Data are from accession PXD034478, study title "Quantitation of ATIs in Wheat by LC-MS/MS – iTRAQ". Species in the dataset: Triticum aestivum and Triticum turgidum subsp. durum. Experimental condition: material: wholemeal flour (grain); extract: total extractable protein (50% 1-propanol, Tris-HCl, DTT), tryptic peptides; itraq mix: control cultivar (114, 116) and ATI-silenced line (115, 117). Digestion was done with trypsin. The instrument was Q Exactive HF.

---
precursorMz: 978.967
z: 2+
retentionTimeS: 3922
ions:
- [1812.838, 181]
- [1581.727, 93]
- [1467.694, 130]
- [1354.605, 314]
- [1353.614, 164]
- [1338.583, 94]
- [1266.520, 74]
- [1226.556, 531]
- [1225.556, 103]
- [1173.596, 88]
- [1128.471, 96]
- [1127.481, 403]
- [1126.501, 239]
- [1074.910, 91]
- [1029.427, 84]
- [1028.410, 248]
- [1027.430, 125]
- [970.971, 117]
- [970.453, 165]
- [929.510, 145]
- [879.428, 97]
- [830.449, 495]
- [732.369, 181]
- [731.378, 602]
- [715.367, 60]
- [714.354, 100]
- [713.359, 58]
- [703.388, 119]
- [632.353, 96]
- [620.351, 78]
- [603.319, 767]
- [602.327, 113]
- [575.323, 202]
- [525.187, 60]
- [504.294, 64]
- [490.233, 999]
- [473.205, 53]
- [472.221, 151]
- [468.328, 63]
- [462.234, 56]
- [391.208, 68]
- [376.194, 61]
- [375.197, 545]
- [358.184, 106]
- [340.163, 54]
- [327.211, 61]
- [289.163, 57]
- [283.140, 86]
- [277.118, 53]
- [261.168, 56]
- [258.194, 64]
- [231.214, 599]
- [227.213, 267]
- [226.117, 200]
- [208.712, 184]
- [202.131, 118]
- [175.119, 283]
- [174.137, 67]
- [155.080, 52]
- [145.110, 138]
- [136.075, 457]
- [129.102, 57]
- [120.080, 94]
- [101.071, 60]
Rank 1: unknown